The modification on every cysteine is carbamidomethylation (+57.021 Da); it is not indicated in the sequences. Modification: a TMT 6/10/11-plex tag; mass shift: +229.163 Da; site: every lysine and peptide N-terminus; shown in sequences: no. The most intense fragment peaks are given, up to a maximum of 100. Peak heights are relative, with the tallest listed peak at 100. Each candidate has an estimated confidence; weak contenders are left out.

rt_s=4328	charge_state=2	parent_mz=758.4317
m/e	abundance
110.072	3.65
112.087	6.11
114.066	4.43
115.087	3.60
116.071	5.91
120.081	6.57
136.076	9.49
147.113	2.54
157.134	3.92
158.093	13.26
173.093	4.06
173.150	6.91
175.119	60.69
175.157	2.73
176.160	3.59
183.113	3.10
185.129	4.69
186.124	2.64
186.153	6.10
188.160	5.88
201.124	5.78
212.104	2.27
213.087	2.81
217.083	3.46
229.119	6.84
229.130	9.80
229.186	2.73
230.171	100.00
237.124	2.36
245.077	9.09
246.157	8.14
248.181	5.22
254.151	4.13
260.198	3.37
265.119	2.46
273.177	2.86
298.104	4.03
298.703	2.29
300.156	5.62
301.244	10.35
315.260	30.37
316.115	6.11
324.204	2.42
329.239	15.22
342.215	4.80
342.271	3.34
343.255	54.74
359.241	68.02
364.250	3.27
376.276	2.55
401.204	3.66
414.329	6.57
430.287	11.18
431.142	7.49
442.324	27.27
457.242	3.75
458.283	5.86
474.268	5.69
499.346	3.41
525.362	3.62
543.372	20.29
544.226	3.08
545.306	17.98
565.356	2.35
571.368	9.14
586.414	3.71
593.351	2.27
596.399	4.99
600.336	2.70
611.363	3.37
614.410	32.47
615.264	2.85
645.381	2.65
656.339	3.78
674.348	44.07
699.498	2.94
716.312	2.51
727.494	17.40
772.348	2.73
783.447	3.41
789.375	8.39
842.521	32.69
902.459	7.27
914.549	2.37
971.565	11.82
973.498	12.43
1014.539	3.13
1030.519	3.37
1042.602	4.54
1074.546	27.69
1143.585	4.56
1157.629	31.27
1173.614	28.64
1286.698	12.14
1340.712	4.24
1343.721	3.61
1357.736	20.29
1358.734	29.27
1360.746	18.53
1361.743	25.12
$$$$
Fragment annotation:
| m/z | ion |
|---|---|
| 175.119 | y1 |
| 246.157 | y2 |
| 359.241 | y3 |
| 474.268 | y4 |
| 545.306 | y5 |
| 674.348 | y6 |
| 789.375 | y7 |
| 902.459 | y8 |
| 973.498 | y9 |
| 1074.546 | y10 |
| 1173.614 | y11 |
| 343.255 | b1 |
| 442.324 | b2 |
| 543.372 | b3 |
| 614.410 | b4 |
| 727.494 | b5 |
| 842.521 | b6 |
| 971.565 | b7 |
| 1042.602 | b8 |
| 1157.629 | b9 |
| 158.093 | y1-17 |
| 229.130 | y2-17 |
| 342.215 | y3-17 |
| 457.242 | y4-17 |
| 656.339 | y6-18 |
| 772.348 | y7-17 |
| 525.362 | b3-18 |
| 596.399 | b4-18 |
| 315.260 | a1 |
| 414.329 | a2 |
| 586.414 | a4 |
| 699.498 | a5 |
| 157.134 | int. AI-28 |
| 173.093 | int. TA |
| 183.113 | int. VT-18 |
| 185.129 | int. AI |
| 201.124 | int. VT |
| 217.083 | int. DE-28 |
| 229.119 | int. ID |
| 245.077 | int. DE |
| 298.104 | int. DEA-18 |
| 300.156 | int. AID |
| 316.115 | int. DEA |
| 401.204 | int. TAID |
| 431.142 | int. DEAD |
| 112.087 | imm. R-17 |
| 230.171 | cleaved tag |
Likeliest peptide: LVTAIDEADLAR - very high
Mods: only the fixed ones
Calculated monoisotopic mass: 1514.8507 Da
Share of listed intensity explained: 72%
Backbone bonds with an ion: 11 of 11
Species: Drosophila melanogaster
Precursor neutral mass: 1514.849 Da

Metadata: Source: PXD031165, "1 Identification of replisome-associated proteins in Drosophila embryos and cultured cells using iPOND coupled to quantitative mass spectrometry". The sample was taken from Drosophila melanogaster. Sample details: extract: iPOND streptavidin pull-down of EdU-labelled nascent chromatin; multiplexed conditions: EdU pulse and thymidine chase replicates. Digest: trypsin. Fragmentation: HCD.